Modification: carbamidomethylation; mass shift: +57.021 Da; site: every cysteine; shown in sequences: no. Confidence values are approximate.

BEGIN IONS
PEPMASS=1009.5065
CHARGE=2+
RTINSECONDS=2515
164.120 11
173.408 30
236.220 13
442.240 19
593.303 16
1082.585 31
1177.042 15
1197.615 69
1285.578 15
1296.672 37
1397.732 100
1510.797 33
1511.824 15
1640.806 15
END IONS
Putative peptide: YGGTEITVDGEDLLILN(-nh3)GR
ID confidence: 35%
Measured neutral mass: 2016.998 Da
Labelled peaks:
442.240: y4
1082.585: y10
1197.615: y11
1296.672: y12
1397.732: y13
1510.797: y14

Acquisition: Sample species: Ferrimicrobium acidiphilum DSM 19497. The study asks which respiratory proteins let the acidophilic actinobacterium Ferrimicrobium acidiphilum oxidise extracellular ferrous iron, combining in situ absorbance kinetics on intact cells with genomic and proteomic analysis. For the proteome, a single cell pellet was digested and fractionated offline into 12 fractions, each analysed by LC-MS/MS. The digestion used trypsin. Acquisition: HCD on Orbitrap Fusion.